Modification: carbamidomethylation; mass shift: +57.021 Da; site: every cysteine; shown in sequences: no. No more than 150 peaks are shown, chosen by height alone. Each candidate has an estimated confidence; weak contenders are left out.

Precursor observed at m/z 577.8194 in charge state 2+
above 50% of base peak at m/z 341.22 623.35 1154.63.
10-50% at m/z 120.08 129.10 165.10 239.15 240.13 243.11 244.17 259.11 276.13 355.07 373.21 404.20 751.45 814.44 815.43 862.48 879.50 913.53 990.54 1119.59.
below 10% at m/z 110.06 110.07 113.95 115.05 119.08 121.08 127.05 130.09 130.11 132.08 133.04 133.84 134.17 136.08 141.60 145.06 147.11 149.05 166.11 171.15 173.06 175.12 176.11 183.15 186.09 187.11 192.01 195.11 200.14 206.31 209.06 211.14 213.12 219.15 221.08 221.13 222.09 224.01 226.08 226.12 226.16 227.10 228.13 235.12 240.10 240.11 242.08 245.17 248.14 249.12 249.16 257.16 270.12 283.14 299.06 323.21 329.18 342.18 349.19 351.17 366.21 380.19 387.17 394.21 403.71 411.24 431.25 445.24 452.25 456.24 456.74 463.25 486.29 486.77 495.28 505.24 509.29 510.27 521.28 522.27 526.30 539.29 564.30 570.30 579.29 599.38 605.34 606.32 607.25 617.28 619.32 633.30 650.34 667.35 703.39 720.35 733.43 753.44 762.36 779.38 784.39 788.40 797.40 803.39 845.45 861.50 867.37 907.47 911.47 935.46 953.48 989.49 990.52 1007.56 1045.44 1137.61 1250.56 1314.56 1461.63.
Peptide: FQQKPGQPPK
Posterior probability: 99%
Alternative assignments: none
Modifications: none
Chemical formula: C53H83N15O14
Monoisotopic mass: 1153.6244 Da
Share of listed intensity explained: 59%
Cleavages seen: 8 of 9
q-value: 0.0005
Measured neutral mass: 1153.624 Da
Order not shown by the fragments: G6-Q7
Interpreted peaks: 120.08 (F immonium); 121.08 (F immonium+i); 129.10 (y1-H2O); 130.09 (y1-NH3); 130.11 (y1-H2O+i); 147.11 (y1); 195.11 (PP internal); 226.12 (QP internal); 226.16 (y2-H2O); 244.17 (y2); 245.17 (y2+i); 248.14 (a2); 257.16 (QK internal); 259.11 (b2-NH3); 276.13 (b2); 283.14 (PGQ internal); 323.21 (y3-H2O); 341.22 (y3); 380.19 (PGQP internal); 387.17 (b3-NH3); 404.20 (b3); 411.24 (QKPG internal); 452.25 (y4-NH3); 456.24 (b8²⁺); 526.30 (y5); 606.32 (y6-NH3); 623.35 (y6); 751.45 (y7); 797.40 (b7-NH3); 862.48 (y8-NH3); 879.50 (y8); 911.47 (b8); 990.52 (b9-H2O); 990.54 (y9-NH3); 1007.56 (y9); 1154.63 (p)

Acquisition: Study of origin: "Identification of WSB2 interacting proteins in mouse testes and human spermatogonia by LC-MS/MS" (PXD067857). Species in the dataset: Homo sapiens and Mus musculus. Sample conditions: material: spermatogonia cell line lysate; treatment: anti-WSB2 pull-down. The proteins were cleaved with trypsin. Measurements were performed with Orbitrap Fusion Lumos as the instrument. Fragment peaks have been charge-reduced to 1+ wherever their charge could be determined.